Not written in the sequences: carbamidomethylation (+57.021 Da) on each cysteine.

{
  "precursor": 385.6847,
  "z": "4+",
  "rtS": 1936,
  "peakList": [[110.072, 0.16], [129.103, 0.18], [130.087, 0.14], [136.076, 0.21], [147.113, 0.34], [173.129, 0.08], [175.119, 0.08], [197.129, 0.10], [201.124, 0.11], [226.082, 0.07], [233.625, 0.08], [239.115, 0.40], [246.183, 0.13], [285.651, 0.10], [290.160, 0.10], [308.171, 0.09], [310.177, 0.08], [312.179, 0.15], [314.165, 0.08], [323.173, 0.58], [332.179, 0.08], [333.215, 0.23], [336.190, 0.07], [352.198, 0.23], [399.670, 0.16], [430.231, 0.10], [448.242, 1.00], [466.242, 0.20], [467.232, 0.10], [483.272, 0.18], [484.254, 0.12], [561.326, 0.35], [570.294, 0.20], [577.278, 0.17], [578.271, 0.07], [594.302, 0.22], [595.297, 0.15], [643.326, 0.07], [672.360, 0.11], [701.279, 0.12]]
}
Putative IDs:
#1 GAHTLYVPNCDHR, probability 90%
Mods: only the fixed ones | Molecular formula: C65H98N22O20S | Calculated mass: 1538.7048 Da | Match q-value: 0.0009 | Neutral mass: 1538.710 Da
Annotation: imm H = 110.072, imm Y = 136.076, y1 = 175.119, y2 = 312.179, y6²⁺ = 399.670, y9-H2O²⁺ = 578.271, b6 = 643.326, y5 = 701.279
Apparently also in the isolation window: HTLNQIDSVK [z=3] - y1 = 147.113, b2 = 239.115, y2 = 246.183, y3 = 333.215, b3 = 352.198, y4 = 448.242, b4 = 466.242, y5 = 561.326, b5 = 594.302

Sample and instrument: The protein sample was treated with trypsin for digestion. Setup: Orbitrap Fusion Lumos, HCD.